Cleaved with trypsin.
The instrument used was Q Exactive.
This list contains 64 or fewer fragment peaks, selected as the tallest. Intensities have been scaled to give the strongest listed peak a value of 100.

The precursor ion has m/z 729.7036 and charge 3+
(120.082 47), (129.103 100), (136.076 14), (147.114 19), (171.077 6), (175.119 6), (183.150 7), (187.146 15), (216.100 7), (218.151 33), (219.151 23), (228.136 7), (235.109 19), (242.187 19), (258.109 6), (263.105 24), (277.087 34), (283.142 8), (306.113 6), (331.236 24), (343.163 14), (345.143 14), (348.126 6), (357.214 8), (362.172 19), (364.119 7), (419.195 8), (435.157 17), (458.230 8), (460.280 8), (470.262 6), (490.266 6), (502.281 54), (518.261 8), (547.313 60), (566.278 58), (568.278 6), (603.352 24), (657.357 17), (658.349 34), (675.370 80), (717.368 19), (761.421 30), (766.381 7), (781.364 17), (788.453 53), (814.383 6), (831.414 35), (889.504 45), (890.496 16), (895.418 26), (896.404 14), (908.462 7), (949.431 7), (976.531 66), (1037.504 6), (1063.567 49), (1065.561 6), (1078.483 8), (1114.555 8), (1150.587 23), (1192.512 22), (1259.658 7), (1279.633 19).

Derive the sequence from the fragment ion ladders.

Precursor m/z 729.7036 at 3+ works out to 2186.089 Da neutral mass.

The y series goes from the C-terminus, and its starting value is water plus a proton (19.018):
y1 147.114: +128.096 = K
y2 218.151: +71.037 = A
y3 331.236: +113.085 = L/I
y4 460.280: +129.044 = E
y5 547.313: +87.033 = S
y6 675.370: +128.057 = Q
y7 788.453: +113.083 = L/I
y8 889.504: +101.051 = T
y9 976.531: +87.027 = S
y10 1063.567: +87.036 = S
y11 1150.587: +87.020 = S
y12 1279.633: +129.046 = E
The last y ion falls 907.46 short of MH+, which corresponds to a gap (residues unknown)

Reading the b ions from the N-terminus, with a proton (1.007) as the start:
b2 242.187: +241.180 = tentatively K + L/I, order unknown
b3 357.214: +115.027 = D
b5 603.352: +246.138 = tentatively F + V, order unknown
b7 761.421: +158.069 = tentatively A + S, or G + T, order unknown
b8 908.462: +147.041 = M(+15.99)
b9 1037.504: +129.042 = E

Sequence with mass gaps: [241.180]D[246.138][158.069]M(+15.99)ESSSTLQSELAK. Leu and Ile weigh the same, so both are written L.

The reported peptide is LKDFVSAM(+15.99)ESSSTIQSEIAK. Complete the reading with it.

241.180: LK, 241.179 by calculation
246.138: FV, 246.137 by calculation
158.069: SA, 158.069 by calculation
Calculated mass 2186.078 Da; observed 2186.089 Da.

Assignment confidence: 99%
Marked peaks:
| m/z | ion |
|---|---|
| 120.082 | F immonium |
| 129.103 | y1-H2O |
| 147.114 | y1 |
| 216.100 | QS internal |
| 218.151 | y2 |
| 235.109 | DF-CO internal |
| 242.187 | b2 |
| 263.105 | DF internal |
| 277.087 | M(+15.99)E internal |
| 306.113 | SAM(+15.99) internal |
| 331.236 | y3 |
| 345.143 | QSE internal |
| 348.126 | AM(+15.99)E internal |
| 357.214 | b3 |
| 362.172 | DFV internal |
| 364.119 | M(+15.99)ES internal |
| 435.157 | SAM(+15.99)E internal |
| 458.230 | IQSE internal |
| 460.280 | y4 |
| 490.266 | KDFV internal |
| 547.313 | y5 |
| 603.352 | b5 |
| 657.357 | y6-H2O |
| 658.349 | y6-NH3 |
| 675.370 | y6 |
| 761.421 | b7 |
| 788.453 | y7 |
| 889.504 | y8 |
| 908.462 | b8 |
| 976.531 | y9 |
| 1037.504 | b9 |
| 1063.567 | y10 |
| 1150.587 | y11 |
| 1279.633 | y12 |